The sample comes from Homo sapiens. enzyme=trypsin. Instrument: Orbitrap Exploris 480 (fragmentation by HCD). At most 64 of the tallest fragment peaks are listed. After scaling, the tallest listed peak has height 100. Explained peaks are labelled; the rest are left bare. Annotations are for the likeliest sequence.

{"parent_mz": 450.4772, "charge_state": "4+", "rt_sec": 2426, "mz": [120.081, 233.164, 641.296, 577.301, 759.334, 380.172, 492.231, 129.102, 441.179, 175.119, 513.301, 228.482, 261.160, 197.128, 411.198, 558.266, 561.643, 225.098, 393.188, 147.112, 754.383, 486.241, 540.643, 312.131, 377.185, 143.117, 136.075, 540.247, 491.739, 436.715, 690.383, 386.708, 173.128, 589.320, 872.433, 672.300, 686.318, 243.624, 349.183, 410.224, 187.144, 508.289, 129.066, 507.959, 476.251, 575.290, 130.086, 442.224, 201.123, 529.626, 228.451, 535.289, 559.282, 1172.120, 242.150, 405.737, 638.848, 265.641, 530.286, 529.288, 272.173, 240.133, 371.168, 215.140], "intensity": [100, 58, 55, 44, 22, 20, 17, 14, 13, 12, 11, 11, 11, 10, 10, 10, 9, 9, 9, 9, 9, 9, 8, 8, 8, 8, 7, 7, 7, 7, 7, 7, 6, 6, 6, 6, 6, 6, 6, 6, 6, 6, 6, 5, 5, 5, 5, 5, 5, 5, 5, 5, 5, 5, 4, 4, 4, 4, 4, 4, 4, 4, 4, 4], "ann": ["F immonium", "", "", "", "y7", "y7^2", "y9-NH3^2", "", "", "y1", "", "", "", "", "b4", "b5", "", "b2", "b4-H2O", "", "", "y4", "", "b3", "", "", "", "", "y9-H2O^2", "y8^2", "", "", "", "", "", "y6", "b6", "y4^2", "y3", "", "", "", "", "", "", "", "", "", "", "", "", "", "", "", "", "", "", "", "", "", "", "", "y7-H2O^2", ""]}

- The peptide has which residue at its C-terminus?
  R = arginine.

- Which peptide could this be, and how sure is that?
    SHSVFQLQISGEHSSR (secure)

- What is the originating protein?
  Kinesin-like protein KIFC1 (KIFC1, Q9BW19), residues 538 to 553.

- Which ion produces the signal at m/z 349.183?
  m/z 349.183, ion y3, the last 3 residues (SSR), charge 1+.

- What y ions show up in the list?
  y1, y3, y4, y6, y7 and y8.

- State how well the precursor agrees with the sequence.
  The m/z should be 450.4762 in theory, so the error is +2.2 ppm.